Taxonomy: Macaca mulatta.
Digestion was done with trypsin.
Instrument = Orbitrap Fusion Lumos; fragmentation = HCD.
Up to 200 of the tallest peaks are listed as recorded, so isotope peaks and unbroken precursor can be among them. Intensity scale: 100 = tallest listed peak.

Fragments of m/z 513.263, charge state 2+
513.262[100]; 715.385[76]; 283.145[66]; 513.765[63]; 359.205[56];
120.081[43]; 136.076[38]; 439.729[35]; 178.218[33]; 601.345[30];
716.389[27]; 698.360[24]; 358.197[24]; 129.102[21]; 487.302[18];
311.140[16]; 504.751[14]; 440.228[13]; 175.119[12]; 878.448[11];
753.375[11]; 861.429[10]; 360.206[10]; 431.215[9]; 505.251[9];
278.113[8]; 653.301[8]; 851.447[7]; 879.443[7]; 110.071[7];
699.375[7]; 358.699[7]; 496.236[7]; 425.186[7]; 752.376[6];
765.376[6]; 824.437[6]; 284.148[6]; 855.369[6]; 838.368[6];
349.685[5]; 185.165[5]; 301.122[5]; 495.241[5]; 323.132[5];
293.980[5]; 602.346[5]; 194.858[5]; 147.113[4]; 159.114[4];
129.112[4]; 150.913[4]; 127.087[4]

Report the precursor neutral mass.
1024.511 Da, the result of (m/z minus 1.00728) times 2.

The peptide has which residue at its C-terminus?
Arginine, written R.

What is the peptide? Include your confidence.
1) FYNNKPSR (99%)

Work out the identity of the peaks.
ion	m/z
immonium F	120.081
immonium Y	136.076
y1	175.119
int. YN	278.113
a2	283.145
a2+i	284.148
b2	311.140
y6-17^2	349.685
y6^2	358.197
y6^2+i	358.699
y3	359.205
y3+i	360.206
b3	425.186
y7-17^2	431.215
y7^2	439.729
y7^2+i	440.228
y4	487.302
precursor-17^2	504.751
precursor-17^2+i	505.251
precursor^2	513.262
precursor^2+i	513.765
y5	601.345
y5+i	602.346
y6-17	698.360
y6	715.385
y6+i	716.389
y7-17	861.429
y7	878.448